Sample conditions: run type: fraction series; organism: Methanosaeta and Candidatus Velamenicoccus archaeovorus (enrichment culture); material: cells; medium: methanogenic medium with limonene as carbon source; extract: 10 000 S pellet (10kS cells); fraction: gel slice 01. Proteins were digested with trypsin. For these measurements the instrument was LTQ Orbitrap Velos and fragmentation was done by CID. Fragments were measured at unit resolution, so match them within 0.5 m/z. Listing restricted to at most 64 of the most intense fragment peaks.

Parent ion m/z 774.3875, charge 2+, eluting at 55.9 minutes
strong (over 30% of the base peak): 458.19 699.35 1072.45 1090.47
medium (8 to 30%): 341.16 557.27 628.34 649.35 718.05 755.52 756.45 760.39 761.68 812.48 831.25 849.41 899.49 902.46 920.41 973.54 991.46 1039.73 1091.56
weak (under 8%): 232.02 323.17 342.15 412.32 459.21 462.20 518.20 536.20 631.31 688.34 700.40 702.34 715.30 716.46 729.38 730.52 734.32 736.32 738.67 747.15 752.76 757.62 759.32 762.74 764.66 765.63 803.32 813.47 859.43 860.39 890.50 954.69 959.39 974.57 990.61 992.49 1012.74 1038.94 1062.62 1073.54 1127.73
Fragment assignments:
- y2, 232.02
- y7-18^2, 341.16
- y4, 458.19
- y4 M+1, 459.21
- b5-18, 518.20
- b5, 536.20
- y5, 557.27
- y6, 628.34
- b6-18, 631.31
- b6, 649.35
- y7, 699.35
- y7 M+1, 700.40
- y13^2, 702.34
- b7, 736.32
- y8, 812.48
- y8 M+1, 813.47
- b8, 849.41
- y9, 899.49
- b9-18, 902.46
- b9, 920.41
- b10-18, 973.54
- b10-18 M+1, 974.57
- b10, 991.46
- b10 M+1, 992.49
- b11-18, 1072.45
- b11-18 M+1, 1073.54
- b11, 1090.47
- b11 M+1, 1091.56
- y11, 1127.73
Match: SGFEDISIAAVPEGR (prob. 99%)
Theoretical neutral mass: 1546.7627 Da | Backbone bonds with an ion: 10 of 14 | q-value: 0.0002 | Residues the ladder does not order: S1-G2, F3-E4, P12-E13, G14-R15